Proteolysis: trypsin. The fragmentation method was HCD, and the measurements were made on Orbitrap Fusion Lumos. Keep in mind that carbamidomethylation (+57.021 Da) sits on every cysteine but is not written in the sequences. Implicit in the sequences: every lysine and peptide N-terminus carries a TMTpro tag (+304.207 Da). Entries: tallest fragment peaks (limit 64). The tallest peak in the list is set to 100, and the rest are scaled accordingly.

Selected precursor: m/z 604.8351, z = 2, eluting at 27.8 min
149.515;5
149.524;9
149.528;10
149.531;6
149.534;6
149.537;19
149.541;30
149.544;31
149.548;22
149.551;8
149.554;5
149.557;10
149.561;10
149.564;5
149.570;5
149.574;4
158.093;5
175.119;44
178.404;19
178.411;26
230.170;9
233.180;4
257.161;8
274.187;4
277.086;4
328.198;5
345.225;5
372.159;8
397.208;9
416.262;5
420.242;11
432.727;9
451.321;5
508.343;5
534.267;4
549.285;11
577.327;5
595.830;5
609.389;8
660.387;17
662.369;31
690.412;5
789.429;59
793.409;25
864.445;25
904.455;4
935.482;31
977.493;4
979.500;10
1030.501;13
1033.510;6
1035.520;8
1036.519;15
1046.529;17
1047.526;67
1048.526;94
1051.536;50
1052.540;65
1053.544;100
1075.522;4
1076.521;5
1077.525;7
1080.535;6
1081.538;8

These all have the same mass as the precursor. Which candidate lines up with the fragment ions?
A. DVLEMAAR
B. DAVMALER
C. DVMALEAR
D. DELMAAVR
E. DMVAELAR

D (DELMAAVR).

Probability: 99%
Assigned peaks:
175.119 → y1 +R
274.187 → y2 +V
345.225 → y3 +A
416.262 → y4 +A
660.387 → y6 +LM
789.429 → y7 +E
420.242 → b1 +D
549.285 → b2 +E
662.369 → b3 +L
793.409 → b4 +M
864.445 → b5 +A
935.482 → b6 +A
158.093 → y1-NH3
257.161 → y2-NH3
328.198 → y3-NH3
595.830 → prec-H2O++